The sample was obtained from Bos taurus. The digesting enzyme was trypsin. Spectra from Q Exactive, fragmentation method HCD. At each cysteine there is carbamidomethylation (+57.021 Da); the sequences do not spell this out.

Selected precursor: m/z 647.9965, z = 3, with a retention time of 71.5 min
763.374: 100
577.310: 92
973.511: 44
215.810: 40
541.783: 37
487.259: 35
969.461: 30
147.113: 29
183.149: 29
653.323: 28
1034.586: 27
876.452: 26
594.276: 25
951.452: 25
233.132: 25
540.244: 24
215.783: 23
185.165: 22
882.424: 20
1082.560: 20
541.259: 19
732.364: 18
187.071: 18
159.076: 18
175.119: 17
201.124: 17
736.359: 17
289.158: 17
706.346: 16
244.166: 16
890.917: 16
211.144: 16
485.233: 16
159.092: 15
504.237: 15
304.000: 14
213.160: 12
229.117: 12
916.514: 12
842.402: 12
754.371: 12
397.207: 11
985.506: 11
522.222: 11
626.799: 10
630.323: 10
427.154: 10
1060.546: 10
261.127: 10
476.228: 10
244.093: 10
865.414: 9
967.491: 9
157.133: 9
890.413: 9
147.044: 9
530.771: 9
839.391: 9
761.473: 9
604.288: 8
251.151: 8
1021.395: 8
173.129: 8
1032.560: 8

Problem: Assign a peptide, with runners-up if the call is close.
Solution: DSSHLLTQSPLGEPTGFR
Chance of being right: 99%

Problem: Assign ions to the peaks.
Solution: 159.076 int(TG), 175.119 y1, 183.149 int(PL-CO), 187.071 int(GE), 211.144 int(PL), 251.151 int(HL), 289.158 y5²⁺, 397.207 int(PLGE), 427.154 b4, 476.228 b9-H2O²⁺, 485.233 b9²⁺, 487.259 y9²⁺, 522.222 b5-H2O, 530.771 y10²⁺, 540.244 b5, 577.310 y5, 653.323 b6, 706.346 y6, 736.359 b7-H2O, 754.371 b7, 763.374 y7, 865.414 b8-NH3, 876.452 y8, 882.424 b8, 951.452 b9-H2O, 969.461 b9, 973.511 y9, 1060.546 y10

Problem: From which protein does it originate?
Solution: Nesprin-3 (SYNE3, A0AAA9SDZ4), residues 1002 to 1019.

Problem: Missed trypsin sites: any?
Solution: Zero missed sites.